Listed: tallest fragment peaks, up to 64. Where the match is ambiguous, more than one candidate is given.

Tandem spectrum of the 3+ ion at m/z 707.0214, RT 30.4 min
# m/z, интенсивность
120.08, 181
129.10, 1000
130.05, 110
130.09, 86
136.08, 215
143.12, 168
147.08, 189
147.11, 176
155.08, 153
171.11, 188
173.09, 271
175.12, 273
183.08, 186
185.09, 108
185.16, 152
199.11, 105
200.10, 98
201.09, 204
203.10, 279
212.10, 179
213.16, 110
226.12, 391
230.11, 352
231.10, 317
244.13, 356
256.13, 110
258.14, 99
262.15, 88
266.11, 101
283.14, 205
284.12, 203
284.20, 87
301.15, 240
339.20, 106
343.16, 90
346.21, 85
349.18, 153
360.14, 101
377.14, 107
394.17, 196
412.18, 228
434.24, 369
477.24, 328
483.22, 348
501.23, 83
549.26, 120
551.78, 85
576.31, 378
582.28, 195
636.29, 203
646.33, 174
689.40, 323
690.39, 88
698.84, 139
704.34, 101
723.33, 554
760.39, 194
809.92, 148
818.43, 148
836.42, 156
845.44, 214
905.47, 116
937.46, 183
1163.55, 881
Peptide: EATQAVLDKPETLSSDASTR
Confidence in the match: secure, 99%
Mods: none; Monoisotopic mass: 2118.0441 Da; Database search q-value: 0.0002; Protein's organism: Mus musculus; Precursor neutral mass: 2118.042 Da; Order taken from the database: E1-A2, T3-Q4, L7-D8, P10-E11, A17-T19
Peak identities:
  1163.55 y(11)
  723.33 y(7)
  434.24 y(4)
  483.22 b(5)-H2O
  175.12 y(1)
  173.09 a(2)
  301.15 internal ATQ
  412.18 b(4)-H2O
  845.44 y(16) 2+
  283.14 internal ATQ-H2O
  201.09 b(2)
  284.12 b(3)-H2O
  636.29 y(6)
  582.28 y(11) 2+
  760.39 y(14) 2+
  183.08 b(2)-H2O
  937.46 y(9)
  646.33 y(12) 2+
  836.42 y(8)
  809.92 y(15) 2+
  549.26 y(5)
  284.20 internal AVL
  501.23 b(5)

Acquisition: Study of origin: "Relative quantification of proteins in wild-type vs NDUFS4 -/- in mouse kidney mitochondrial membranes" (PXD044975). The biological material was derived from Mus musculus. Sample details: material: kidney mitochondrial membranes; genotype: wild type; health: healthy; time: age 4-5 weeks. Digestion of the proteins employed trypsin. Fragmentation: HCD; instrument: Q Exactive HF.